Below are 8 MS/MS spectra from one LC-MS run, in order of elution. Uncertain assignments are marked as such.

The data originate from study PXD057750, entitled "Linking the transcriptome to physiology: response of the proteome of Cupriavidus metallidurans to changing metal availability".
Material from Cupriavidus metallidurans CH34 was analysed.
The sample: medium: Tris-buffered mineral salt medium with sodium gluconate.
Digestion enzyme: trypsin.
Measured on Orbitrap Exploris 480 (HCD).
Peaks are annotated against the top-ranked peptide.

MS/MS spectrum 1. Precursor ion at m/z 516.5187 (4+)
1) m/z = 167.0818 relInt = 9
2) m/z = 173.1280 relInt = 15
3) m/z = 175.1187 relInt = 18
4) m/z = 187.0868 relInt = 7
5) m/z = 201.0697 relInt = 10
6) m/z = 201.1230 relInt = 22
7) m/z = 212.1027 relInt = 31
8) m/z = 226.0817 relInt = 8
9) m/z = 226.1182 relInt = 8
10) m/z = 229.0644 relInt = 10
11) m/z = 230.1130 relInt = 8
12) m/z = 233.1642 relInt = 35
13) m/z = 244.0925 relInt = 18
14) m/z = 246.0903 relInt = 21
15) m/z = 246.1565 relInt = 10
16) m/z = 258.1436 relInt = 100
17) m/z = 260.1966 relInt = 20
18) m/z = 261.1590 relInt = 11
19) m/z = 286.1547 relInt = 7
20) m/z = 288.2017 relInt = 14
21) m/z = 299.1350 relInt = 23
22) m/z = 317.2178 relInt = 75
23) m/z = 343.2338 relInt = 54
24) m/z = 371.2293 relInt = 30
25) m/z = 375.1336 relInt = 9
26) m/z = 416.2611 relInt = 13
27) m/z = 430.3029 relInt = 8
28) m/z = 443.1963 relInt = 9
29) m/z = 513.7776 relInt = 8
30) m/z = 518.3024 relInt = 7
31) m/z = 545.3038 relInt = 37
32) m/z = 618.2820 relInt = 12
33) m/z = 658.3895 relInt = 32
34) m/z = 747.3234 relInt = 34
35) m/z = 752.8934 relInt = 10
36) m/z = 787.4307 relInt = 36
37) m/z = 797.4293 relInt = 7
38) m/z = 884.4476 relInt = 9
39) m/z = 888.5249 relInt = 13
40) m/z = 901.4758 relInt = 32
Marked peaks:
a2 233.16
b2 261.16
y8^2+ 518.30
y12^2+ 752.89
y7 888.52
Likeliest peptide: IFPNSPEENFSQKVNK[Carbamidomethyl]K - 20%; alternatively IFPNSPEENFSQK[Carbamidomethyl]VNKK - 20%; alternatively anything else - 60%

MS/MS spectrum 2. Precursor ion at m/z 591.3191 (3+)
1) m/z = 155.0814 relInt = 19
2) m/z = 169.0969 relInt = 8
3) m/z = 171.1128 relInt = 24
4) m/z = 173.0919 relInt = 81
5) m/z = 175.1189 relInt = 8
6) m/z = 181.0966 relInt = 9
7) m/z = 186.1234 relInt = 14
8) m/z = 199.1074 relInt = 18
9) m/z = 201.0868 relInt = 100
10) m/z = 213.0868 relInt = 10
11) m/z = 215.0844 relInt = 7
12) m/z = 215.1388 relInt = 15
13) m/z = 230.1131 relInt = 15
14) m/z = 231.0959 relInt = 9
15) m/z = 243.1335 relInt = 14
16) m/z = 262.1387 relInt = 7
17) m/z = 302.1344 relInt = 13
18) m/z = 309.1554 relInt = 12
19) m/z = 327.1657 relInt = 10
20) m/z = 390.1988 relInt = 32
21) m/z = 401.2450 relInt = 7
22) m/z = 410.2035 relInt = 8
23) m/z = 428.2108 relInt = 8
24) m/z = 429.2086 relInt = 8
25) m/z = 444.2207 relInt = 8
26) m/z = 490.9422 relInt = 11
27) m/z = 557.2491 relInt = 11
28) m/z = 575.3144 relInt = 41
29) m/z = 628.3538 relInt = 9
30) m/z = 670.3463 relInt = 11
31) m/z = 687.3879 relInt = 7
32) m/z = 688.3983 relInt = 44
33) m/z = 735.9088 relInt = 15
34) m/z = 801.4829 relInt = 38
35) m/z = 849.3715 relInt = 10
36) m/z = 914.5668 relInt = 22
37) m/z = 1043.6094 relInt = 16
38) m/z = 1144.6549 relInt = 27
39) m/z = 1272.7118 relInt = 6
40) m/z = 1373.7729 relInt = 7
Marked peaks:
int TP-28 171.11
a2 173.09
int TP-18 181.10
int TP 199.11
b2 201.09
int ET-18 213.09
int EI-28 215.14
int TQ 230.11
int ET 231.10
int EI 243.13
y2 262.14
b3 302.13
int PTQ-18 309.16
int PTQ 327.17
y4 390.20
y7^2+ 401.25
int TPTQ 428.21
int K[Carbamidomethyl]GAD 429.21
y13^3+ 490.94
y5 575.31
y11-17^2+ 628.35
y12^2+ 687.39
y6 688.40
y13^2+ 735.91
y7 801.48
y8 914.57
y9 1043.61
y10 1144.65
y11 1272.71
y12 1373.77
Likeliest peptide: AETPTQTEIIIK[Carbamidomethyl]GADK - 70%; alternatively anything else - 30%

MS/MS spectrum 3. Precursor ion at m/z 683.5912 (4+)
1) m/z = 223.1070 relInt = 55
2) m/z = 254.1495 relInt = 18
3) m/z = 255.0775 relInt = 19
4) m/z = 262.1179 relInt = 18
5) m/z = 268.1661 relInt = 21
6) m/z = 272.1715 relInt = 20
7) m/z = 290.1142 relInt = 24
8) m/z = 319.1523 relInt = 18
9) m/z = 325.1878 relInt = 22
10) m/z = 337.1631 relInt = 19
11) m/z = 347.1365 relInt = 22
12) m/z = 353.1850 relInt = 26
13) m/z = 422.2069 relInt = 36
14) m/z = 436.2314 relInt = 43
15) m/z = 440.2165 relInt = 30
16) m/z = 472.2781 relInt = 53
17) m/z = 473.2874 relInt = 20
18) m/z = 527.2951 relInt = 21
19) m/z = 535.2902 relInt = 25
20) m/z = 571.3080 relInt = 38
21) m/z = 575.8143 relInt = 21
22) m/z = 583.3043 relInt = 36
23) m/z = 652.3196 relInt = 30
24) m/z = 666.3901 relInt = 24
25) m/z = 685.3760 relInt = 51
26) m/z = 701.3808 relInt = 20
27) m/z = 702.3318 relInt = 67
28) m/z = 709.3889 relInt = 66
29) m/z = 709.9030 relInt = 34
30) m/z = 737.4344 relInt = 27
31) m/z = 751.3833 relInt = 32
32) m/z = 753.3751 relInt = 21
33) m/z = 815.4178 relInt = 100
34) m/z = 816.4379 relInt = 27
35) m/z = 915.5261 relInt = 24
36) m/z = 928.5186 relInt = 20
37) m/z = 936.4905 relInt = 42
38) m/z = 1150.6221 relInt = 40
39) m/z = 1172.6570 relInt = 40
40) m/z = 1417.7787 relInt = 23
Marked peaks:
int PAV 268.17
b3-18 319.15
b3 337.16
b4 436.23
y9^2+ 575.81
b5 583.30
b6-18 652.32
y12^2+ 709.39
b7-18 753.38
y7 936.49
y9 1150.62
y12 1417.78
Likeliest peptide: HAQVFSTADDNQPAVTIK[Carbamidomethyl]VYQGER - 40%; alternatively anything else - 60%

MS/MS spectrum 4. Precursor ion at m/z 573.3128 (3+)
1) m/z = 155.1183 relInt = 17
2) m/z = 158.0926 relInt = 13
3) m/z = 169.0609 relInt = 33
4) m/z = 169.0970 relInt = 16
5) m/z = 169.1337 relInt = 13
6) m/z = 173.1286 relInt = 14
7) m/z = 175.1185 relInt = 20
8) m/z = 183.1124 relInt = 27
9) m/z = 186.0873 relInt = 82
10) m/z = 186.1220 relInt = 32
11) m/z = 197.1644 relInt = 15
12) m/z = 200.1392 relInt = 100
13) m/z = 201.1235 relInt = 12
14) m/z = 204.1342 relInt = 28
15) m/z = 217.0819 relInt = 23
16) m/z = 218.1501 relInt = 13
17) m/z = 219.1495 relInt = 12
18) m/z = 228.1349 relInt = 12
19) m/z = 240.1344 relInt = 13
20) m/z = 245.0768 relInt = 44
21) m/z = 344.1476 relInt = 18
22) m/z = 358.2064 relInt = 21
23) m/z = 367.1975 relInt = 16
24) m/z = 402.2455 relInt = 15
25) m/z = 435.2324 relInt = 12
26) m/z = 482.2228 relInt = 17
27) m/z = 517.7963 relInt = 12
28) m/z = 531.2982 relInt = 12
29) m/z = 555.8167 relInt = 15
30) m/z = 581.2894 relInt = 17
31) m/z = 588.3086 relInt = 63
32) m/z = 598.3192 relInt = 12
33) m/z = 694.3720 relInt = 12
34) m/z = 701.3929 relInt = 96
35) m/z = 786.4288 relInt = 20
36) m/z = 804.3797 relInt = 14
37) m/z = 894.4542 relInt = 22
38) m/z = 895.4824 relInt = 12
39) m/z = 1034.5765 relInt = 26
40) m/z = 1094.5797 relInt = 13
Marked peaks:
a2 200.14
y2 204.13
b2 228.13
int DEV 344.15
y4 358.21
y10^2+ 517.80
y10 1034.58
Likeliest peptide: NIDEVIGQQHLLGPGK - 45%; alternatively anything else - 55%

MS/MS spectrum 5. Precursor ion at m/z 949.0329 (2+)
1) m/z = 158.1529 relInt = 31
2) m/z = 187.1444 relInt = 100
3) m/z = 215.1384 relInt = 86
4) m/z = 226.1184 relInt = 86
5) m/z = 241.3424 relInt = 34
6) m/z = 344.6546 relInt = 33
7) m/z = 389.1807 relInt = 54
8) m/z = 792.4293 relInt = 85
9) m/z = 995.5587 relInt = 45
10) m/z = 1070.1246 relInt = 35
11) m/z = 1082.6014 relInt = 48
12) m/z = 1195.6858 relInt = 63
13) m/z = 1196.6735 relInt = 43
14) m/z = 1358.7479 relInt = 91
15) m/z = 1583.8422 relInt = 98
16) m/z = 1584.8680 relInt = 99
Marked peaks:
a2 187.14
b2 215.14
int PQ 226.12
int PQY 389.18
y14^2+ 792.43
y9 995.56
y10 1082.60
y11 1195.69
y12 1358.75
y14 1583.84
Likeliest peptide: TLVPQYLSSEHLALGIR - 90%
Calculated mass: 1896.0469 Da
From protein: Amino-acid-binding periplasmic abc transporter protein (Rmet_0690, Q1LQK0)
Cleavage: one end was not made by the enzyme

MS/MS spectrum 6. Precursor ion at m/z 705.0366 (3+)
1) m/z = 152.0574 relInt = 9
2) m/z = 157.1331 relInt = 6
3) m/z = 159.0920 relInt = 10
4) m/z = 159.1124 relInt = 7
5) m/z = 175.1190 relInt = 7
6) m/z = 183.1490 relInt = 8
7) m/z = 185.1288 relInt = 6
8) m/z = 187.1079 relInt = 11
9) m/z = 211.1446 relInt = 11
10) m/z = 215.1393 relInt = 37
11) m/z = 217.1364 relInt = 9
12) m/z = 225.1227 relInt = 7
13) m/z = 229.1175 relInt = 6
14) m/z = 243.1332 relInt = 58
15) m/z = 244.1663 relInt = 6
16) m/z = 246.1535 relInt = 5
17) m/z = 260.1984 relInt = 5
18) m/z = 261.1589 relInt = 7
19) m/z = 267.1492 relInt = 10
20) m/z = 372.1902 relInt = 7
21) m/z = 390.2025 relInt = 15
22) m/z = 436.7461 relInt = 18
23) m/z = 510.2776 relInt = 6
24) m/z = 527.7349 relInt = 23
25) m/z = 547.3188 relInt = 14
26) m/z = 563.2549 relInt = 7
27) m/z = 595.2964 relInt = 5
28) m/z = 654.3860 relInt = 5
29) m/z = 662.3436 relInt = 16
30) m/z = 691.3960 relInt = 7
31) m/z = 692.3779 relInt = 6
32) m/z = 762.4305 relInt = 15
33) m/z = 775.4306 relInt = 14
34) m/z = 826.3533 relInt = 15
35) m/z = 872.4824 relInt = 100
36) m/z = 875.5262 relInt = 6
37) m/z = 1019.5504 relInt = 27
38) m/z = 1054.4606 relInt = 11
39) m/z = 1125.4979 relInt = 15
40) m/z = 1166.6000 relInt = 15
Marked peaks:
y2 260.20
b10^2+ 527.73
b11^2+ 563.25
y7 691.40
y8 762.43
b8 826.35
y9 875.53
b10 1054.46
b11 1125.50
Likeliest peptide: YPH[Carbamidomethyl]GDAGALDALLAASTTALK - 20%; alternatively [Carbamidomethyl]-YPHGDAGALDALLAASTTALK - 10%; alternatively anything else - 70%

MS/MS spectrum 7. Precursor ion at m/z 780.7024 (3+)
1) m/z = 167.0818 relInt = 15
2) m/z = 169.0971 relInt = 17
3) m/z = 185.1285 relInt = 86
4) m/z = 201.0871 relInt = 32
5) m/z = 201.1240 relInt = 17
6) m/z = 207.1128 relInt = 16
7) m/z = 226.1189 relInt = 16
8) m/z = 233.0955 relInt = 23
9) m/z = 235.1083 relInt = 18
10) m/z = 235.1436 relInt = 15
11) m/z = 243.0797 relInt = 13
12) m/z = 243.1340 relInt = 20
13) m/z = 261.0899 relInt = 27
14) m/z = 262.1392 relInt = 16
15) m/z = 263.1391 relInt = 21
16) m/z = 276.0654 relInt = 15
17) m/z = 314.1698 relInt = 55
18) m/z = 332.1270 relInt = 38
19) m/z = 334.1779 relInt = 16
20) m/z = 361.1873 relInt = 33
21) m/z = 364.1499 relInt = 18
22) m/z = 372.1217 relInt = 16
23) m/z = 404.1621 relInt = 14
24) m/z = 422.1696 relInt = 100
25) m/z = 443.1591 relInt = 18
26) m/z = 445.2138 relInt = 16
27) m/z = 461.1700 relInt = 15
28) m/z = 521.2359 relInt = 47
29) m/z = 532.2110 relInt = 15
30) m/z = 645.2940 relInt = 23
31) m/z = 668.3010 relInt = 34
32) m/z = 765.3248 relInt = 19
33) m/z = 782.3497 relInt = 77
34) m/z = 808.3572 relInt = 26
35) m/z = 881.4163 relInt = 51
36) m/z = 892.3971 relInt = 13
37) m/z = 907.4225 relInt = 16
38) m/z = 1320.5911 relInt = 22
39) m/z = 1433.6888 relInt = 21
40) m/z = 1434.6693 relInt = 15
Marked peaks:
b2 185.13
int AE 201.09
int AY-28 207.11
int EM-28 233.10
int AY 235.11
int YV-28 235.14
int EM-18 243.08
int LE 243.13
int EM 261.09
y2 262.14
int YV 263.14
int C[Carbamidomethyl]D 276.07
b3 314.17
int AEM 332.13
int AYV 334.18
int VNF 361.19
int EAY 364.15
y3-18 404.16
y3 422.17
b4 445.21
int AEME 461.17
y4 521.24
b6 645.29
y5 668.30
y6-17 765.32
y6 782.35
b7 808.36
y7 881.42
b8 907.42
y11 1320.59
y12 1433.69
Likeliest peptide: LAEMEAYVLENN[Ammonia-loss]VVNFVC[Carbamidomethyl]DK - 35%; alternatively LAEMEAYVLEN[Ammonia-loss]NVVNFVC[Carbamidomethyl]DK - 35%; alternatively anything else - 30%

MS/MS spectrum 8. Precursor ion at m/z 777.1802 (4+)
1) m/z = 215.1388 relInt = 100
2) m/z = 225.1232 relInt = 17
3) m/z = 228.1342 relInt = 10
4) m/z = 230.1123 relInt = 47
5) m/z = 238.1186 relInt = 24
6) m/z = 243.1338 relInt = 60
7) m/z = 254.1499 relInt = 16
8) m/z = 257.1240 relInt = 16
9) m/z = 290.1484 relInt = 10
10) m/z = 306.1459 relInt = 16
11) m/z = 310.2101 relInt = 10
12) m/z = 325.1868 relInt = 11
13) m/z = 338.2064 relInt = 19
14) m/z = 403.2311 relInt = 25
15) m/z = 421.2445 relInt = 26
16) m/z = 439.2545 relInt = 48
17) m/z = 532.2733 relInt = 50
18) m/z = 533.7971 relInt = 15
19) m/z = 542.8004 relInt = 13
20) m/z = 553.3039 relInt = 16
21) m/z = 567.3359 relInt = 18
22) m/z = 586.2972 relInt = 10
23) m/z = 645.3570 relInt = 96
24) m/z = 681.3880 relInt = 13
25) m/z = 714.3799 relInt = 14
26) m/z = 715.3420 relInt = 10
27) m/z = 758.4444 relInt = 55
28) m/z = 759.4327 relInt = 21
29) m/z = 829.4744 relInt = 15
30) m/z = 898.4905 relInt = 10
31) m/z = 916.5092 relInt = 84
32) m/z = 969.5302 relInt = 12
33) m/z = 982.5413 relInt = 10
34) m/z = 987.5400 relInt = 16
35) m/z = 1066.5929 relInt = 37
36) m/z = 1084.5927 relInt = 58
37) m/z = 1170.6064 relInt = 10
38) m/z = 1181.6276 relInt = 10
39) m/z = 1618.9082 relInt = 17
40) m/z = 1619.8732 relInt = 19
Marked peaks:
a2 215.14
b2-18 225.12
int LN 228.13
int TQ 230.11
b2 243.13
int NAA 257.12
y2 290.15
int FGT 306.15
b3-18 338.21
y3 403.23
b4-18 439.25
y4 532.27
y10-18^2+ 533.80
y10^2+ 542.80
y5 645.36
b6-18 714.38
y6 758.44
y7 829.47
y8-18 898.49
y8 916.51
y9-18 969.53
y9 987.54
y10-18 1066.59
y10 1084.59
b11-18 1170.61
y11 1181.63
y15 1619.87
Likeliest peptide: ELLTQFGTLNAAVKPLLDN[Ammonia-loss]PASAILEIDR - 30%; alternatively ELLTQFGTLN[Ammonia-loss]AAVKPLLDNPASAILEIDR - 5%; alternatively anything else - 65%